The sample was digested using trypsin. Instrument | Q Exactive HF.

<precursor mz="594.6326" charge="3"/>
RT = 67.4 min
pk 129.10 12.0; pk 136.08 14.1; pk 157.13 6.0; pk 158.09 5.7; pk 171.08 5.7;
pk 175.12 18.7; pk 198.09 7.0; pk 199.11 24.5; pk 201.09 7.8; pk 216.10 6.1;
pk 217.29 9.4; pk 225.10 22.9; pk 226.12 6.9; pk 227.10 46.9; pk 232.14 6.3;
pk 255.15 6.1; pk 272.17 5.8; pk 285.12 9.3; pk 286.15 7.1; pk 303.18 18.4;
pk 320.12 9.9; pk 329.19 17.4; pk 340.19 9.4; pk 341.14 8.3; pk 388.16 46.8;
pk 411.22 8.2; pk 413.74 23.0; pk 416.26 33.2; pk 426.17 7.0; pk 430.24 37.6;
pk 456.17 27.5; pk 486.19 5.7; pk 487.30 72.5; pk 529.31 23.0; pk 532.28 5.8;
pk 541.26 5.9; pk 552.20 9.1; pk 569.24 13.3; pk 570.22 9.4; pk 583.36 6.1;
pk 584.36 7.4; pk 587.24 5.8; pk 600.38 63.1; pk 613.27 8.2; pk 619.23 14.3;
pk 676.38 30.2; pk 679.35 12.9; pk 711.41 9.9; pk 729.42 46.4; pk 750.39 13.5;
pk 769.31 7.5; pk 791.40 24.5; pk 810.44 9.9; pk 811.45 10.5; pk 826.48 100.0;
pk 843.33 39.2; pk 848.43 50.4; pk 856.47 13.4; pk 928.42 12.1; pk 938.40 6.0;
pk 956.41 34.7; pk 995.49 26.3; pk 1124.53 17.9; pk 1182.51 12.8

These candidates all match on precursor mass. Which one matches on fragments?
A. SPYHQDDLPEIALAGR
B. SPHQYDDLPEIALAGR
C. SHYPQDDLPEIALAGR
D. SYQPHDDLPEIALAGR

Option: C; peptide: SHYPQDDLPEIALAGR. Matched b and y fragment ions: 13 for A, 13 for B, 15 for C and 13 for D.

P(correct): 0.99
Assignments: immonium Y at 136.08, y1-NH3 at 158.09, y1 at 175.12, int. PE-CO at 199.11, b2 at 225.10, int. PQ at 226.12, int. PE at 227.10, y2 at 232.14, y3-NH3 at 286.15, y3 at 303.18, int. LPE at 340.19, int. PQD at 341.14, b3 at 388.16, int. PEIA at 411.22, y8^2 at 413.74, y4 at 416.26, int. PQDD at 456.17, y5 at 487.30, y6-NH3 at 583.36, y6 at 600.38, b5 at 613.27, y7 at 729.42, y8 at 826.48, b7 at 843.33, a8 at 928.42, b8-H2O at 938.40, b8 at 956.41, b10 at 1182.51